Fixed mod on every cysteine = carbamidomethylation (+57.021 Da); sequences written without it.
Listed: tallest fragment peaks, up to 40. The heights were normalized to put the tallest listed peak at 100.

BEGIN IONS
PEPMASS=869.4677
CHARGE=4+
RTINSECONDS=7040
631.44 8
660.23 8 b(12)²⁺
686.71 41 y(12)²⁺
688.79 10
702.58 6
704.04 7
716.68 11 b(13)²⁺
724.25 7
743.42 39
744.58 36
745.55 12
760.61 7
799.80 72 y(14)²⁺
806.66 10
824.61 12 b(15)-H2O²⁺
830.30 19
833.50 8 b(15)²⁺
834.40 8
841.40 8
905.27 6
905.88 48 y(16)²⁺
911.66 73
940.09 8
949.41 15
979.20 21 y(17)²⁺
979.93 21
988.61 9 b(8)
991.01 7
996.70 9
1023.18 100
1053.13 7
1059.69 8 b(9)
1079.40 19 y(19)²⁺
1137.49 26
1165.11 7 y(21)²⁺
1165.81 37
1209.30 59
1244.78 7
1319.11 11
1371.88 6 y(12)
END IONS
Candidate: MKILELPYASGDLSM[Oxidation]LVLLPDEVSGLERIEK
Reliability: 70%
Alternatives: M[Oxidation]KILELPYASGDLSMLVLLPDEVSGLERIEK [15%]
The site of the modification is ambiguous.
Observed mass: 3473.842 Da

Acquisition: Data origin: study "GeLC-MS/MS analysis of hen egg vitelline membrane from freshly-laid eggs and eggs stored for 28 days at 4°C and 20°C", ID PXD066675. Sample origin: Gallus gallus. Sample conditions: strain: Lohmann Tradition laying hens; material: egg vitelline membrane; time: 0 days (freshly laid); treatment: none (freshly laid). Proteolysis was carried out with trypsin. Spectra were acquired on LTQ Orbitrap Velos. Low-resolution MS/MS; allow 0.5 m/z on fragment masses.